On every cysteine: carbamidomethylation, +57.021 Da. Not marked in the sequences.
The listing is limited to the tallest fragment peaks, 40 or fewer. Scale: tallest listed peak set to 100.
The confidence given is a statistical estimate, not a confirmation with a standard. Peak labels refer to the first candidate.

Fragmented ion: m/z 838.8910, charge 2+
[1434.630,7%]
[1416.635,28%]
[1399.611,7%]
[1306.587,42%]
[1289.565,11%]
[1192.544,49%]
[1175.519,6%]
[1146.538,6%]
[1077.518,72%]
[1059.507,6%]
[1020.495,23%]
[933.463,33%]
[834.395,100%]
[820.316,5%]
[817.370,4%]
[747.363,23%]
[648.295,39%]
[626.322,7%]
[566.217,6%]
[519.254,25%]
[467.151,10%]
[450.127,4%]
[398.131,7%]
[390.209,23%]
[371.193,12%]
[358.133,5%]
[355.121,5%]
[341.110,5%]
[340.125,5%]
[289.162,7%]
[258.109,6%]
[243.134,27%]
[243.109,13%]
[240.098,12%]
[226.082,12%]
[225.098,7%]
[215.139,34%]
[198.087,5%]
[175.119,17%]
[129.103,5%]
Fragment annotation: 175.119 y1, 215.139 a2, 240.098 internal-EQ-H2O, 243.109 internal-QN, 243.134 b2, 258.109 internal-EQ, 289.162 y2, 358.133 internal-QNN[Deamidated], 371.193 b3, 390.209 y3, 519.254 y4, 648.295 y5, 747.363 y6, 817.370 y7-NH3, 834.395 y7, 933.463 y8, 1020.495 y9, 1059.507 y10-H2O, 1077.518 y10, 1175.519 y11-NH3, 1192.544 y11, 1289.565 y12-NH3, 1306.587 y12, 1416.635 y13-H2O
Leading candidate: LEQNN[Deamidated]GSVSVEETNR
Posterior probability: 99%
Modifications: deamidation on N5
Bonds covered: 13 of 14
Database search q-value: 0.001
Source protein: tRNA (Guanine-N(7)-)-methyltransferase non-catalytic subunit wuho (LOC126912713, A0A9R0EAS1)

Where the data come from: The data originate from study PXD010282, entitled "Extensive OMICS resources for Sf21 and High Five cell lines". The study's record names Spodoptera frugiperda and Trichoplusia ni. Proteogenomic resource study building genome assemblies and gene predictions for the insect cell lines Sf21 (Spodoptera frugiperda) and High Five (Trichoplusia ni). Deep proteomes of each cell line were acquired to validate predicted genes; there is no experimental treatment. The sample: strain: Sf21; material: cells; extract: tryptic peptides, high pH reversed-phase prefractionated; method: MaxQuant Andromeda peak list, HCD FTMS. The proteins were cleaved with trypsin. The peak lists were processed by MaxQuant, which moves fragments of known charge to their 1+ m/z.